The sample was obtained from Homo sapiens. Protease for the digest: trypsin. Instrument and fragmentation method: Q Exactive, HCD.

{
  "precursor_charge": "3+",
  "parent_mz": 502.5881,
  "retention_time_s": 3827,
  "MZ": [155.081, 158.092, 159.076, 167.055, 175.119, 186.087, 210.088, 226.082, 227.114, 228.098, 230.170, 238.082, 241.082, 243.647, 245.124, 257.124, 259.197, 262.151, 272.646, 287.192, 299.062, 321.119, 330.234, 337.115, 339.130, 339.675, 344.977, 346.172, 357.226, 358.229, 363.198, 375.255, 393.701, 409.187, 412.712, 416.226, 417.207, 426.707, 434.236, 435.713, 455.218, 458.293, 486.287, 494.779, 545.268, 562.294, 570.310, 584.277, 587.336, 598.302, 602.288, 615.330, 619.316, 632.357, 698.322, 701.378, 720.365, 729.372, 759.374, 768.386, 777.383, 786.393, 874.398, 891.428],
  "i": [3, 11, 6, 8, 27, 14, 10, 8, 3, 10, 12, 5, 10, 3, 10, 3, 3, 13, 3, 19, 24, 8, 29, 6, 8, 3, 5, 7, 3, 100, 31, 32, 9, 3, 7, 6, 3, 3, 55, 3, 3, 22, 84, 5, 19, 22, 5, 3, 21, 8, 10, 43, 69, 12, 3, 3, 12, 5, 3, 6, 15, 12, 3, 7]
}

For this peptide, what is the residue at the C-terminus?
Arginine (R).

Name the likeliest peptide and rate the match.
[+229.1629]-GAQENGTGQATSR
Assignment confidence: high, 99%

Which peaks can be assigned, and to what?
* 158.092 = y1-NH3
* 159.076 = GT internal
* 175.119 = y1
* 186.087 = GQ internal
* 230.170 = intact tag
* 245.124 = y2-NH3
* 257.124 = GQA internal
* 259.197 = a1
* 262.151 = y2
* 272.646 = y5-H2O++
* 287.192 = b1
* 330.234 = a2
* 346.172 = y3-NH3
* 358.229 = b2
* 363.198 = y3
* 416.226 = y4-H2O
* 417.207 = y4-NH3
* 434.236 = y4
* 458.293 = a3
* 486.287 = b3
* 545.268 = y5-NH3
* 562.294 = y5
* 587.336 = a4
* 598.302 = b4-NH3
* 602.288 = y6-NH3
* 615.330 = b4
* 619.316 = y6
* 701.378 = a5
* 720.365 = y7
* 729.372 = b5
* 759.374 = y8-H2O
* 768.386 = b6-H2O
* 777.383 = y8
* 786.393 = b6
* 874.398 = y9-NH3
* 891.428 = y9

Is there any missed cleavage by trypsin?
Missed cleavages: none.

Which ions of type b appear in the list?
b1, b2, b3, b4, b5 and b6.

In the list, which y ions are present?
y1, y2, y3, y4, y5, y6, y7, y8 and y9.